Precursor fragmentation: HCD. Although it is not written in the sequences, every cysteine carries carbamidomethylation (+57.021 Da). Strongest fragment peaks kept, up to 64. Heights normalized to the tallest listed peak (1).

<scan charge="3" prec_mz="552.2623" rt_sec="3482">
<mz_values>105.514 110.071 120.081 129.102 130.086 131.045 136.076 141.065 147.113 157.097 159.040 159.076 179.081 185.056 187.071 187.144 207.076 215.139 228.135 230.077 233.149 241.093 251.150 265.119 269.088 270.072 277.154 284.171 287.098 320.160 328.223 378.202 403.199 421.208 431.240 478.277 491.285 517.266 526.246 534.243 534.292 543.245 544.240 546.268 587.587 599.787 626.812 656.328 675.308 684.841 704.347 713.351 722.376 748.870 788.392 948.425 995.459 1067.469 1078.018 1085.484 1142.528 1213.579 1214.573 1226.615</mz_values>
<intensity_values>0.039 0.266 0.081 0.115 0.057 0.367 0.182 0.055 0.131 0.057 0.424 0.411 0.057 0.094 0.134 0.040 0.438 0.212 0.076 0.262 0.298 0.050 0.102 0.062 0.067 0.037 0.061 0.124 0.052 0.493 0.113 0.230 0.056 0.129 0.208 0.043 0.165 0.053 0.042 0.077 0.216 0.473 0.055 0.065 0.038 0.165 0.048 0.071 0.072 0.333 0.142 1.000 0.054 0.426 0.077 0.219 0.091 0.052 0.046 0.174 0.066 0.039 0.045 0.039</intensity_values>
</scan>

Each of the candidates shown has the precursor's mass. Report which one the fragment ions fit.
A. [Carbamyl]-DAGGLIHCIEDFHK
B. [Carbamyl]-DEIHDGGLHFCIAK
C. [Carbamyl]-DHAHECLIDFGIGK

A, i.e. [Carbamyl]-DAGGLIHCIEDFHK. For the b and y ions, the match counts are 17 for A, 3 for B and 3 for C.

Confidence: 99%
Fragment matches: y1 = 147.113 | y2 = 284.171 | y3 = 431.240 | y4 = 546.268 | y5 = 675.308 | y6 = 788.392 | y7 = 948.425 | y8 = 1085.484 | y8(2+) = 543.245 | y9(2+) = 599.787 | y10(2+) = 656.328 | y11(2+) = 684.841 | y12(2+) = 713.351 | y13(2+) = 748.870 | b1 = 159.040 | b2 = 230.077 | b3 = 287.098 | y1-H2O = 129.102 | y1-NH3 = 130.086 | y8-H2O = 1067.469 | y8-H2O(2+) = 534.243 | y12-H2O(2+) = 704.347 | b3-H2O = 269.088 | a1 = 131.045 | int GGL = 228.135 | int IH = 251.150 | immonium H = 110.071 | immonium F = 120.081